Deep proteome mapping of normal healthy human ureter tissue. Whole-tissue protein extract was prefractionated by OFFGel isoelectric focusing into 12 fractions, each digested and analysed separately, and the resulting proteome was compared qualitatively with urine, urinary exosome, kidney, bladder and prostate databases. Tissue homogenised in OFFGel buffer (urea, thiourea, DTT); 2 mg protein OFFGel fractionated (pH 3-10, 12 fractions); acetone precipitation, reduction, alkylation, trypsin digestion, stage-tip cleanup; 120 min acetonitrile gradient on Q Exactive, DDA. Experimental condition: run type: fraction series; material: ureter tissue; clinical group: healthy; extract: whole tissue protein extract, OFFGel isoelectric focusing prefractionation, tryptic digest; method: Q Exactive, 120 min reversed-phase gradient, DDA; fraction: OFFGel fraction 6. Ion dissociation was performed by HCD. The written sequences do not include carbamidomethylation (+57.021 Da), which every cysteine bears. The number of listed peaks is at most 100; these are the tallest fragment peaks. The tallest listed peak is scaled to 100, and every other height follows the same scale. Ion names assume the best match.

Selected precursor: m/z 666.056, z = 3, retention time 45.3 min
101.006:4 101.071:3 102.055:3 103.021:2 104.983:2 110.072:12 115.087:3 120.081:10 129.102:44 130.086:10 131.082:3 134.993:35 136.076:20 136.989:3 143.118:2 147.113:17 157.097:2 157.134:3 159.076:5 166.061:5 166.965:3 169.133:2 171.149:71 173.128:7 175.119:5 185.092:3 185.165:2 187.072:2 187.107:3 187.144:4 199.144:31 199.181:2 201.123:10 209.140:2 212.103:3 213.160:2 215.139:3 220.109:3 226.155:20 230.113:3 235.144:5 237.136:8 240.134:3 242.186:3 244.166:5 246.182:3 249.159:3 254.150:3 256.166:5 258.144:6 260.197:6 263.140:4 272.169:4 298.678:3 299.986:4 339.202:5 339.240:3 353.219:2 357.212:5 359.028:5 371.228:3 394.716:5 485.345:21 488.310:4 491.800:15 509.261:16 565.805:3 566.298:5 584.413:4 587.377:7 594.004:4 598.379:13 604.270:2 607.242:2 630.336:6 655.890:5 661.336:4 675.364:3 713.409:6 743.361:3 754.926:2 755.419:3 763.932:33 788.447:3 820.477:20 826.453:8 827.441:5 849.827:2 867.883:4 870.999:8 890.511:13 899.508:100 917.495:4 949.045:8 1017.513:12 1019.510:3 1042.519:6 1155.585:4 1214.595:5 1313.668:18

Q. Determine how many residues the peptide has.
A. Residues: 18.

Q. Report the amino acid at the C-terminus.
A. Lysine, K.

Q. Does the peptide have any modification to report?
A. No modifications to list.

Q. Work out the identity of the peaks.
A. 899.508 = y16++, 171.149 = a2, 129.102 = y1-H2O, 763.932 = y13++, 199.144 = b2, 485.345 = y4, 820.477 = y14++, 226.155 = internal-PK, 147.113 = y1, 890.511 = y16-H2O++, 598.379 = y10++, 130.086 = y1-NH3, 949.045 = y17++, 870.999 = y15++, 713.409 = y12++, 258.144 = internal-VGT, 260.197 = y2, 256.166 = b3, 159.076 = internal-GT, 357.212 = b4, 655.890 = y11++, 339.202 = b4-H2O, 187.144 = internal-TI-CO, 584.413 = y5, 240.134 = internal-VGT-H2O, 755.419 = y13-NH3++, 371.228 = internal-VGTI, 131.082 = internal-GT-CO, 102.055 = E immonium, 339.240 = internal-PKL, 242.186 = y2-H2O, 215.139 = internal-TI, 101.071 = Q immonium, 157.097 = internal-VG, 754.926 = y13-H2O++

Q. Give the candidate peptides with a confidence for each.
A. VVGTITDDVRVQEVPKLK
Reliability: 99%

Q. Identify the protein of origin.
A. Large ribosomal subunit protein eL18 (RPL18, Q07020), residues 82 to 99.